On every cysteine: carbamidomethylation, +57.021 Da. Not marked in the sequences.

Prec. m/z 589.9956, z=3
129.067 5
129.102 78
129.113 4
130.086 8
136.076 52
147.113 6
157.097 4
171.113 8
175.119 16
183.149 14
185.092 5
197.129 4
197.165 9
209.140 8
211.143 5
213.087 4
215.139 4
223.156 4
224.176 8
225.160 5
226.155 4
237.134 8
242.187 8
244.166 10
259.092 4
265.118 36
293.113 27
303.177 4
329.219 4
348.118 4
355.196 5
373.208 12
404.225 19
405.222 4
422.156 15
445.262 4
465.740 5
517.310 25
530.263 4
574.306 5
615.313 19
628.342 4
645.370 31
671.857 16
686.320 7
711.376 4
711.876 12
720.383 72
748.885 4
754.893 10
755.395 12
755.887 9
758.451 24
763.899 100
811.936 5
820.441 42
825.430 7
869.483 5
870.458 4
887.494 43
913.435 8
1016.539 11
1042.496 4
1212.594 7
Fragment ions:
m/z 129.113: immonium R
m/z 157.097: SP-28 internal
m/z 171.113: LG internal
m/z 175.119: y1
m/z 183.149: PL-28 internal
m/z 185.092: SP internal
m/z 211.143: PL internal
m/z 224.176: b2-18
m/z 225.160: b2-17
m/z 242.187: b2
m/z 259.092: EE internal
m/z 329.219: b3
m/z 355.196: SPLG internal
m/z 445.262: y3
m/z 465.740: y7^2
m/z 530.263: y8^2
m/z 574.306: y4
m/z 615.313: y10^2
m/z 671.857: y11^2
m/z 686.320: y5-17
m/z 711.376: y12-18^2
m/z 711.876: y12-17^2
m/z 720.383: y12^2
m/z 754.893: y13-18^2
m/z 755.395: y13-18^2 isotope
m/z 763.899: y13^2
m/z 811.936: y14-17^2
m/z 820.441: y14^2
m/z 1042.496: y8-17
m/z 1212.594: y10-17
Putative peptide: KLSPLGLENIEENRR
P(correct): 99%
Elemental formula: C75H130N24O25
Monoisotopic mass: 1766.9639 Da
Mass error: +0.6 ppm
Bond coverage: 10 of 14
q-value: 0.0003
Protein match: Fructose-bisphosphate aldolase (M513_00518, A0A085MNM9)
Neutral mass: 1766.965 Da

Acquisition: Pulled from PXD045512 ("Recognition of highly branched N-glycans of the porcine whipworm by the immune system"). organism=Trichuris suis. Enzyme used for proteolysis: trypsin. Acquired on Q Exactive.